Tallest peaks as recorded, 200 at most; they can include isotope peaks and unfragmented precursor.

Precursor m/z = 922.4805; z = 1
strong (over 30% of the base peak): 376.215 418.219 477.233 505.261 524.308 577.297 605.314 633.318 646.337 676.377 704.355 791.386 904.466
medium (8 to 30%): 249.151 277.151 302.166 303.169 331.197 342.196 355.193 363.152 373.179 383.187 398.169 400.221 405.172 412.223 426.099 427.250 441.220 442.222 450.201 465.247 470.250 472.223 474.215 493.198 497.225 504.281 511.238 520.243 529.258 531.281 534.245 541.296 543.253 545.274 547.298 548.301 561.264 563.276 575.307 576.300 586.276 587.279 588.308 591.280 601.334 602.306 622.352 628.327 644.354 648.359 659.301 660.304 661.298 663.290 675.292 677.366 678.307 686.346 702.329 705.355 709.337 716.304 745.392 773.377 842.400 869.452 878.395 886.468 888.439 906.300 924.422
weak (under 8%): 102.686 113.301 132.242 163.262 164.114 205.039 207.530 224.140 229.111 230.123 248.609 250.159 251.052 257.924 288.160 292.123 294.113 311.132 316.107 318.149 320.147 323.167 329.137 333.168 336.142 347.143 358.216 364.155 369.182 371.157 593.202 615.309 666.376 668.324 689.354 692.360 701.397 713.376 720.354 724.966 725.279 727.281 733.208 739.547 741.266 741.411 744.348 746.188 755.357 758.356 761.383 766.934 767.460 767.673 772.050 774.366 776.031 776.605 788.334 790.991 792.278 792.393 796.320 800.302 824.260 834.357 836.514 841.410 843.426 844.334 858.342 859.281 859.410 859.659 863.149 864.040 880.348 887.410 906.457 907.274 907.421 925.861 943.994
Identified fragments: 418.219 is y5, 646.337 is y7 +VE, 277.151 is b2 +YI, 376.215 is b3 +V, 505.261 is b4 +E, 576.300 is b5 +A, 633.318 is b6 +G, 704.355 is b7 +A, 791.386 is b8 +S, 400.221 is y5-H2O, 529.258 is y6-H2O, 628.327 is y7-H2O, 741.411 is y8-H2O, 615.309 is b6-H2O, 686.346 is b7-H2O, 773.377 is b8-H2O, 249.151 is a2, 548.301 is a5, 904.466 is parent-H2O, 329.137 is int EAGA, 342.196 is int IVE, 250.159 is a2 13C, 705.355 is b7 13C, 792.393 is b8 13C
Shortlist: {"YIVEAGASL": "99%"}
Modifications: none; Chemical formula: C42H67N9O14; Precursor error: -8.2 ppm; Explained intensity: 31%; Cleavages seen: 7 of 8; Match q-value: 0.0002; Protein match: Diacylglycerol kinase zeta (DGKZ, Q13574); Organism: Homo sapiens

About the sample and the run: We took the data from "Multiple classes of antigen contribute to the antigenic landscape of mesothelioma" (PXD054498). Organism of origin: Homo sapiens. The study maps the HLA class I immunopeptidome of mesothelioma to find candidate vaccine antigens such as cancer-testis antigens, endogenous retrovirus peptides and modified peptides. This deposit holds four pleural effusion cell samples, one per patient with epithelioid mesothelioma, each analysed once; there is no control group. The sample: material: pleural effusion cells; clinical group: epithelioid malignant pleural mesothelioma; extract: HLA class I peptides (W6/32 immunoprecipitation). The peptides under study were measured in the absence of a protease digestion step. Measured on Bruker Daltonics timsTOF series.